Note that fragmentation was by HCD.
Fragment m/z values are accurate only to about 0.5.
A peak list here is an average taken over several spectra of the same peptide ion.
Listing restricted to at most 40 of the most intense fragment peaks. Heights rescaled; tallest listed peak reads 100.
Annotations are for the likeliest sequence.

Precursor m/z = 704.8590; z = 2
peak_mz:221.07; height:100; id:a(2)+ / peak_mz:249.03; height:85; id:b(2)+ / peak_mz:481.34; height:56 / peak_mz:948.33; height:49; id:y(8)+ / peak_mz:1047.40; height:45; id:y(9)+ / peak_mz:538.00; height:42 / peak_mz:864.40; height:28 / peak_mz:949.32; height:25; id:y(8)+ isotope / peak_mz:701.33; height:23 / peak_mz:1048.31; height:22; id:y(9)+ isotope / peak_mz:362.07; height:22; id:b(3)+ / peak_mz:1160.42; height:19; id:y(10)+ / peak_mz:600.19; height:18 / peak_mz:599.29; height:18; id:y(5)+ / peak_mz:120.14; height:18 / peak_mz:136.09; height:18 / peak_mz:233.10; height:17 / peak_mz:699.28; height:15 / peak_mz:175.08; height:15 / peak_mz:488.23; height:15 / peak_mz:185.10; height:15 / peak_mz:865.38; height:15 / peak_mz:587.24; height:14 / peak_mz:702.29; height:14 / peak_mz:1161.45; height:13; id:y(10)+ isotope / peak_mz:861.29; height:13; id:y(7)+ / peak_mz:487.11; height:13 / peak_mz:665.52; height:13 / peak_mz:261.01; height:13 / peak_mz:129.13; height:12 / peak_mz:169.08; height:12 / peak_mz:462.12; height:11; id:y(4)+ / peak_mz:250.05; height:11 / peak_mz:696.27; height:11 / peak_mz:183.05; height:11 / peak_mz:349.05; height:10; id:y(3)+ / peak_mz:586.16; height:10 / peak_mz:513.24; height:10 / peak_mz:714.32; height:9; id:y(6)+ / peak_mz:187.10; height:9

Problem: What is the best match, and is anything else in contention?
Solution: TFIVSFDHISDK [99%]

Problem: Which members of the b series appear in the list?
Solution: b2 and b3.

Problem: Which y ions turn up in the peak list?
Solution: y3, y4, y5, y6, y7, y8, y9 and y10.

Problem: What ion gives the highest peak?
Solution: m/z 221.07, ion a(2)+, the first 2 residues (TF), charge 1+, minus CO.